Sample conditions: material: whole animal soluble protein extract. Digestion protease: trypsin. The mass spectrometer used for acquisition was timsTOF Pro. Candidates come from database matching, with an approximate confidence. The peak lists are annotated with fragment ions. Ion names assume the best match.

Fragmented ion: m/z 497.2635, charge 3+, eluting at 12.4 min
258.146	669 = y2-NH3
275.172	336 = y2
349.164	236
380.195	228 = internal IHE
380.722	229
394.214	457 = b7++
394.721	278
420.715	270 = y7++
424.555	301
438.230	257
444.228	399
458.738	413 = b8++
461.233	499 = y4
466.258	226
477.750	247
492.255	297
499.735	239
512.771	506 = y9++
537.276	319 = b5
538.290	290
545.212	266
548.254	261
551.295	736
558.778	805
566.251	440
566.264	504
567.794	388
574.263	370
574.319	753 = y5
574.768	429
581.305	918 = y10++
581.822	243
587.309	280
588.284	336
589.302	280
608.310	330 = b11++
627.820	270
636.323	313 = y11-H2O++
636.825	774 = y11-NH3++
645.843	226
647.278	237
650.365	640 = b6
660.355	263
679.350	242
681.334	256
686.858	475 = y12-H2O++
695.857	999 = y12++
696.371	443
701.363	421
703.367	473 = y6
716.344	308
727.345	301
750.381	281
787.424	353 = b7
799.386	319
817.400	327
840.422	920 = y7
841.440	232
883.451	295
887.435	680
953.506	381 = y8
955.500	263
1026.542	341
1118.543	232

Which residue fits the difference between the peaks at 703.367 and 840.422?
Gap: 137.055 | Match: histidine (H) | Residue mass: 137.059

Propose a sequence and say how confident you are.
{"VTQHAIHELADQK": "99%"}